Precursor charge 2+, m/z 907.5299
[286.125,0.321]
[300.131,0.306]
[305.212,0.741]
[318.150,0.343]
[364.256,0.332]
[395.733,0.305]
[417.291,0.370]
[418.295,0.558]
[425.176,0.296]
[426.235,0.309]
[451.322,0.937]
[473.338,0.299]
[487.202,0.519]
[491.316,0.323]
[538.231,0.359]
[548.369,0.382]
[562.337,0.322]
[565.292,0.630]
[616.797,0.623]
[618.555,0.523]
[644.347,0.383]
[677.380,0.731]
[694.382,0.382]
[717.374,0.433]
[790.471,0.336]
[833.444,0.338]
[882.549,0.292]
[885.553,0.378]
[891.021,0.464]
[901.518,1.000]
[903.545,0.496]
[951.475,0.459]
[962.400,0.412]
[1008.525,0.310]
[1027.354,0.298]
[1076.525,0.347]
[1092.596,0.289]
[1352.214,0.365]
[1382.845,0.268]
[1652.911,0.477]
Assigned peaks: a_1 364.256; y_1 451.322; b_2 491.316; b_4 677.380; b_5 790.471; b_6-H2O 885.553; b_6 903.545
Sequences that fit:
1. (tmtpro)-SVADLIESMLK(tmtpro)	high, 99%
Formula: C68[13C]14H142N14[15N]4O24S | Bond coverage: 5 of 10 | Protein match: L-lactate dehydrogenase B chain (LDHB, P07195) | Organism: Homo sapiens | Neutral mass: 1813.045 Da | Specificity: one end was not made by the enzyme

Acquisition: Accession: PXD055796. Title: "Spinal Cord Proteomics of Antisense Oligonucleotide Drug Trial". Origin (species): Homo sapiens. Protease for the digest: trypsin. Spectra from Orbitrap Astral, fragmentation method HCD.